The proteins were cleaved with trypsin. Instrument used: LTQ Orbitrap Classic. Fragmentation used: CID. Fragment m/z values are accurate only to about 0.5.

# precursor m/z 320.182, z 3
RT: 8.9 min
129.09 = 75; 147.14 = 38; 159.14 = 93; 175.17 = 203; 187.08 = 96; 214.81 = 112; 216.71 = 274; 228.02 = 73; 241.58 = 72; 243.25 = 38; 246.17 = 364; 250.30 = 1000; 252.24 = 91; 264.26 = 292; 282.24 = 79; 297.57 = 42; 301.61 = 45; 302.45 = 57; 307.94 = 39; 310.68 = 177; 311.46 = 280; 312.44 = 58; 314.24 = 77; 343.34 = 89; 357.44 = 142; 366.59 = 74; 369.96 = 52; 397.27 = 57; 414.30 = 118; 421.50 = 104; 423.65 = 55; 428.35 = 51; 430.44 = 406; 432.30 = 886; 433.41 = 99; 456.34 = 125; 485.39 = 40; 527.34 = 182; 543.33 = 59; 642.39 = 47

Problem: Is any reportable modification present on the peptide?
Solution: No, nothing to report.

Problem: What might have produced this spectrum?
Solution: VKEVADAAR - near certain, 99%

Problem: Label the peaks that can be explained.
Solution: 159.14 -> y3++; 175.17 -> y1; 216.71 -> y4++; 246.17 -> y2; 252.24 -> y5++; 264.26 -> b5++; 357.44 -> b7++ or y7-H2O++; 421.50 -> y8-H2O++; 430.44 -> y8++; 432.30 -> y4; 433.41 -> y4 M+1; 456.34 -> b4; 527.34 -> b5; 642.39 -> b6